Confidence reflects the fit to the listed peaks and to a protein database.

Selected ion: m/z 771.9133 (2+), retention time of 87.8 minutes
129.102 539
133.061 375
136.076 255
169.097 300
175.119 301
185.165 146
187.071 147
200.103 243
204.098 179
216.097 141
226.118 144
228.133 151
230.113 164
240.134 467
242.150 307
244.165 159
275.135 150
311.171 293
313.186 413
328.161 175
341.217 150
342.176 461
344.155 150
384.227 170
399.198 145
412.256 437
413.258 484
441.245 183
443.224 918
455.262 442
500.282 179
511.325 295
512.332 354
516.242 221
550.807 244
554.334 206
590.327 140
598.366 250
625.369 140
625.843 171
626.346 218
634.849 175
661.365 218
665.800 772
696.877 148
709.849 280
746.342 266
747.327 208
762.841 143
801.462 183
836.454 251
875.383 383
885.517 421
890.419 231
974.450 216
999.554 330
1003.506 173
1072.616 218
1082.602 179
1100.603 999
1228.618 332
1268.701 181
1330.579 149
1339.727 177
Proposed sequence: LRGTAVTSVNTPAAAN
Confidence: 90%
Formula: C64H111N21O23
Calculated mass: 1541.8162 Da
Mass error: -2.7 ppm
Bonds covered: 7 of 15
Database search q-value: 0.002
Observed mass: 1541.812 Da
Peptide ends: one end was not made by the enzyme
Residues the ladder does not order: L1-V6, T7-V9, P12-A13
Peaks accounted for:
133.061  y1
187.071  y2-NH3
204.098  y2
230.113  internal-GTA
240.134  internal-PAA
275.135  y3
311.171  internal-PAAA
328.161  y4-H2O
443.224  y5
500.282  b10 2+
550.807  b11 2+
590.327  b12-H2O 2+
598.366  b6
625.843  b13-H2O 2+
626.346  b13-NH3 2+
634.849  b13 2+
661.365  b14-H2O 2+
696.877  b15-H2O 2+
885.517  b9
999.554  b10
1072.616  a11
1082.602  b11-H2O
1100.603  b11
1268.701  b13
1339.727  b14

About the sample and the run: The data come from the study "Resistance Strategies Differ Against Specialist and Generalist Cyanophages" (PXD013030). The sample was digested using trypsin. Instrument: Q Exactive, HCD.